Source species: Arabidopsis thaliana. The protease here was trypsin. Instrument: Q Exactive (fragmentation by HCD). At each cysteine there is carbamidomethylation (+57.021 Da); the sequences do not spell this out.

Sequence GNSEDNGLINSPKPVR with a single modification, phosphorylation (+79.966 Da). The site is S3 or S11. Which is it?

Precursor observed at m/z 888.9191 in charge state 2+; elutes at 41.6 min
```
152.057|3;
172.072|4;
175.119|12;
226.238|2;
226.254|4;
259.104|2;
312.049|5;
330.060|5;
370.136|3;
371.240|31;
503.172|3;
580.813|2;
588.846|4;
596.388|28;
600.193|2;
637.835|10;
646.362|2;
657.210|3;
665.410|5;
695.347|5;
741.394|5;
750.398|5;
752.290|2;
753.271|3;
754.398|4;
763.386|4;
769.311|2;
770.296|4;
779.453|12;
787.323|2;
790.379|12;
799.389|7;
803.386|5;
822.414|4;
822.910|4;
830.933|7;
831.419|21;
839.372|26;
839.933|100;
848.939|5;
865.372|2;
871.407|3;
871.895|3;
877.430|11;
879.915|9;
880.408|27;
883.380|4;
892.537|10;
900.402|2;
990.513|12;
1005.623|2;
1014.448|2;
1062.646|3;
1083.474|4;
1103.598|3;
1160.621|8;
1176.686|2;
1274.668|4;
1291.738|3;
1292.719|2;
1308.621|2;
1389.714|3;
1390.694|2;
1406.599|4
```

Modified at S11: GNSEDNGLINS(+79.97)PKPVR. Putting the modification on S11 matches y(11)++ at 637.835, y(7) at 877.430 and y(8) at 990.513; putting it on S3 does not.

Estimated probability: 0.99
Interpreted peaks:
y(1) 175.12
y(3) 371.24
y(5) 596.39
y(6) 763.39
y(7) 877.43
y(8) 990.51
y(9) 1103.60
y(10) 1160.62
y(10)++ 580.81
y(11) 1274.67
y(11)++ 637.84
y(12)++ 695.35
y(14)++ 803.39
b(2) 172.07
b(3) 259.10
b(5) 503.17
b(8) 787.32
b(9) 900.40
b(10) 1014.45
b(13) 1406.60
y(6)-H3PO4 665.41
y(7)-H3PO4 779.45
y(8)-H3PO4 892.54
y(9)-H3PO4 1005.62
y(10)-H3PO4 1062.65
y(11)-H3PO4 1176.69
y(11)-H3PO4++ 588.85
y(12)-H3PO4++ 646.36
y(14)-H3PO4++ 754.40
b(4)-H2O 370.14
b(6)-NH3 600.19
b(7)-NH3 657.21
b(8)-H2O 769.31
b(8)-NH3 770.30
b(9)-NH3 883.38
b(11)-H3PO4 1083.47
b(13)-H3PO4 1308.62
precursor-H3PO4++ 839.93
precursor-H2O++ 879.92
precursor-NH3++ 880.41